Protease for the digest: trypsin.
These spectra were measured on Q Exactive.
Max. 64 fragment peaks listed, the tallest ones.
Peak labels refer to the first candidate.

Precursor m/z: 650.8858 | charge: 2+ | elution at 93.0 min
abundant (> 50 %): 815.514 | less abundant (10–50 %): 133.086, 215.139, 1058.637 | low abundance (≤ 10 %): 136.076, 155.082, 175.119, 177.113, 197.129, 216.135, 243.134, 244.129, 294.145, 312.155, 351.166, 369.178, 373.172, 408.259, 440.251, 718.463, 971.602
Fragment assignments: 815.514 = y7, 1058.637 = y10, 215.139 = a2, 175.119 = y1, 369.178 = b4-H2O, 971.602 = y9, 243.134 = b2, 312.155 = b3-H2O, 718.463 = y6, 408.259 = y7++, 197.129 = VP internal, 244.129 = SGV internal, 155.082 = PG internal
Candidate: ELSGVPGLLFLR (0.90)
Explained intensity: 75%
Cleavages seen: 5 of 11
Observed mass: 1299.757 Da
Order taken from the database: E1-L2, G4-V5, G7-L11